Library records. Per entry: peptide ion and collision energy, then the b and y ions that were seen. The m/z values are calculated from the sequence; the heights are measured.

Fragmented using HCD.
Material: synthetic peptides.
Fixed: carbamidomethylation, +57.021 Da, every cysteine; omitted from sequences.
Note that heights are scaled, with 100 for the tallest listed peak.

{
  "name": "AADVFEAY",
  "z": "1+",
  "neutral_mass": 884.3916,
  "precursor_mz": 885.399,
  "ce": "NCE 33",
  "masses": [143.081, 182.081, 253.118, 258.108, 357.177, 382.161, 504.245, 529.229, 633.288, 704.325],
  "heights": [10, 12, 13, 100, 33, 2, 11, 2, 9, 1],
  "ann": ["b2+", "y1+", "y2+", "b3+", "b4+", "y3+", "b5+", "y4+", "b6+", "b7+"]
}

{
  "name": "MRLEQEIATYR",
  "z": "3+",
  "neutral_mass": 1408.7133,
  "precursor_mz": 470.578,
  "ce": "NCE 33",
  "masses": [175.119, 201.120, 265.641, 288.149, 329.671, 338.182, 394.192, 401.233, 439.230, 510.267, 530.276, 623.351, 639.844, 658.334, 752.394, 787.377, 900.461],
  "heights": [14, 1, 2, 7, 5, 9, 4, 4, 30, 100, 26, 24, 1, 25, 8, 57, 2],
  "ann": ["y1+", "b3++", "b4++", "b2+", "b5++", "y2+", "b6++", "b3+", "y3+", "y4+", "b4+", "y5+", "y10++", "b5+", "y6+", "b6+", "b7+"]
}

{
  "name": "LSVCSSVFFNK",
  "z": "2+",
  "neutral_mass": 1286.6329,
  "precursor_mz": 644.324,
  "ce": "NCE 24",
  "masses": [147.113, 201.123, 261.156, 300.192, 408.224, 460.222, 494.731, 544.266, 547.254, 555.293, 587.782, 654.361, 733.355, 741.393, 828.425, 880.423, 988.456, 1027.492, 1087.524, 1141.535, 1174.556],
  "heights": [6, 36, 18, 6, 20, 10, 25, 76, 2, 28, 10, 10, 2, 21, 66, 2, 100, 2, 37, 1, 25],
  "ann": ["y1+", "b2+", "y2+", "b3+", "y3+", "b4+", "y8++", "y9++", "b5+", "y4+", "y10++", "y5+", "b7+", "y6+", "y7+", "b8+", "y8+", "b9+", "y9+", "b10+", "y10+"]
}